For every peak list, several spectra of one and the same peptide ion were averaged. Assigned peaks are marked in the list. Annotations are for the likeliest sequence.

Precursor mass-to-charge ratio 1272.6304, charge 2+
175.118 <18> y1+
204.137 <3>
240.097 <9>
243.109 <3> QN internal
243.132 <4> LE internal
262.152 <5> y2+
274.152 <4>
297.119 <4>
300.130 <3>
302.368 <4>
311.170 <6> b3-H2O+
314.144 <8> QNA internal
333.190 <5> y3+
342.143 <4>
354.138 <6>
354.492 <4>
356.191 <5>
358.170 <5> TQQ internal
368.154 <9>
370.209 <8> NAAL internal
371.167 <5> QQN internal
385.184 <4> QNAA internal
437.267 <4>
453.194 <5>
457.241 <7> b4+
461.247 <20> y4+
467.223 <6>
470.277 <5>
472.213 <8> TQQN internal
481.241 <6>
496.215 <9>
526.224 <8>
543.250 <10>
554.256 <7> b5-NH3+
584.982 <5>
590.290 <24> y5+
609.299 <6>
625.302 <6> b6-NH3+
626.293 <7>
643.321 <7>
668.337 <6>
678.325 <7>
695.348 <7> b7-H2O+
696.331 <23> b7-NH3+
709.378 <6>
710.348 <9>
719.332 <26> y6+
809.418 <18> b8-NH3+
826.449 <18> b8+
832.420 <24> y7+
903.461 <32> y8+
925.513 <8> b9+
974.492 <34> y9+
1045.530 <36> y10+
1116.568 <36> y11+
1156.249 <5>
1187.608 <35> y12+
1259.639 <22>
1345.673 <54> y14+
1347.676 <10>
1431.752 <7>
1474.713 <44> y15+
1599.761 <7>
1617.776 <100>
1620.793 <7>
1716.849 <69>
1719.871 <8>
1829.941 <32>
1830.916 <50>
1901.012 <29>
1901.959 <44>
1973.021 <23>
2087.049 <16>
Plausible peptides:
#1 VTQQNAALVE[Oxidation]ESAAAAAALEEQASR | 0.99
Modified residues: oxidation on E10 | Elemental formula: C104H174N32O42 | Calculated mass: 2543.2463 Da | Cleavages seen: 17 of 24 | Source protein: Methyl-accepting chemotaxis protein I (tsr, P02942) | Taxon: Escherichia coli

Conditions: Origin (species): Escherichia coli. Fragmentation type: HCD.